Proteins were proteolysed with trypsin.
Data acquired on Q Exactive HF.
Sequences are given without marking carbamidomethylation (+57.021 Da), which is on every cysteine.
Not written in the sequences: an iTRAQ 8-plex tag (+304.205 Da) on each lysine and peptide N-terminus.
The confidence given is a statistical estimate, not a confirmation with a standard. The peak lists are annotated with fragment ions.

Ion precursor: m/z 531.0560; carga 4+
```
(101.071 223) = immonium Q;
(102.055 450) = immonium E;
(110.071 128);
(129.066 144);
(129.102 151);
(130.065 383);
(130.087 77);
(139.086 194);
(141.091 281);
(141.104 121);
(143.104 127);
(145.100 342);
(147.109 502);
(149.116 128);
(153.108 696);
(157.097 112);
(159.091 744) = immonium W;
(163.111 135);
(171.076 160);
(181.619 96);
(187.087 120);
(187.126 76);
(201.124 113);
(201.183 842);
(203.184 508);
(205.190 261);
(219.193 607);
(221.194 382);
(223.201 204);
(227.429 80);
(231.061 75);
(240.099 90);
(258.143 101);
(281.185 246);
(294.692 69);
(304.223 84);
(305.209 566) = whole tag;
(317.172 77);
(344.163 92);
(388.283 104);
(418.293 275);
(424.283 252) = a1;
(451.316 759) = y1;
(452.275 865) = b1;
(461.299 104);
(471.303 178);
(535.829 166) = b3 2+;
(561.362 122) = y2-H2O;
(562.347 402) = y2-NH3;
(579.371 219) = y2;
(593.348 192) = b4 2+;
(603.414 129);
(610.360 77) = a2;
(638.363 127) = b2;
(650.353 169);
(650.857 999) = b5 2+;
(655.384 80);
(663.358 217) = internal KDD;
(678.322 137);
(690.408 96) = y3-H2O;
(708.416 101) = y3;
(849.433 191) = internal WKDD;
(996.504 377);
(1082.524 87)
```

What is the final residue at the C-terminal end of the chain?
Lysine, written K.

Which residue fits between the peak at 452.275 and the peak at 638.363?
The interval measures 186.088 and matches tryptophan (W), residue mass 186.079.

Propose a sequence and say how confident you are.
* FWKDDLEQK (prob. 0.99)

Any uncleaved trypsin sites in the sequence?
1, on the C-terminal side of K3.